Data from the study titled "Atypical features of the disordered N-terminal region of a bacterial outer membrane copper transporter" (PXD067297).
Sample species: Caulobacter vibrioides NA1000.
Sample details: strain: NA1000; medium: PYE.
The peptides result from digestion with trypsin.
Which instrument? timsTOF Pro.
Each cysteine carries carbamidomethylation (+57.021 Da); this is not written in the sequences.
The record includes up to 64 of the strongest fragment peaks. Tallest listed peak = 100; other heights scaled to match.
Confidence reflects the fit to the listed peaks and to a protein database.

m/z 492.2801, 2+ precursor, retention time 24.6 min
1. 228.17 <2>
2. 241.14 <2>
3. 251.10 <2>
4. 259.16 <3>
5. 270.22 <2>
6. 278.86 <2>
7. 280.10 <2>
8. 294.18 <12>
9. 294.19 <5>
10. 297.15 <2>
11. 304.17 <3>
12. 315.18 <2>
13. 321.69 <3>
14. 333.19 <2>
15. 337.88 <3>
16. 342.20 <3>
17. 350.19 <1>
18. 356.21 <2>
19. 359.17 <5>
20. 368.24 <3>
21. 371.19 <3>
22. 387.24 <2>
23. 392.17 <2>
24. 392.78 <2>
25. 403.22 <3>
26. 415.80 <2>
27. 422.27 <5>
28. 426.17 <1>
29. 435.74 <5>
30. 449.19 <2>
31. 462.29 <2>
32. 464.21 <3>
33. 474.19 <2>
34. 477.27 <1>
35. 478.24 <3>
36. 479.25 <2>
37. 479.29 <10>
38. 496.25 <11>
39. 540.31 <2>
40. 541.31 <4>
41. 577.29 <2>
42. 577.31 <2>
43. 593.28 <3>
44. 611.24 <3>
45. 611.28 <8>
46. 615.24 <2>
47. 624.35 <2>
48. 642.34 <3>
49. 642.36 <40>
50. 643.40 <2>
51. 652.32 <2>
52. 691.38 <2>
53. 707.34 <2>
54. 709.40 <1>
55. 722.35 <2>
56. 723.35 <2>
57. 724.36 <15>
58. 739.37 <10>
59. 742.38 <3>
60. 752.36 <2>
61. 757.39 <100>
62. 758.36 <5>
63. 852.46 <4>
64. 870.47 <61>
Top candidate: ILDYGKFK (0.99)
Formula: C48H74N10O12 | Monoisotopic mass: 982.5488 Da | Matched intensity: 65% | Cleavages seen: 6 of 7 | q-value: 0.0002 | Protein: Translation initiation factor IF-3 (infC, B8H312) | Residues: 64-71 | Measured neutral mass: 982.546 Da | Order not shown by the fragments: F7-K8
Fragment assignments: 294.19: y2, 422.27: y3, 479.29: y4, 642.36: y5, 321.69: y5^2, 757.39: y6, 870.47: y7, 435.74: y7^2, 342.20: b3, 739.37: y6-H2O, 852.46: y7-H2O, 333.19: internal GKF, 464.21: internal DYGK, 496.25: internal YGKF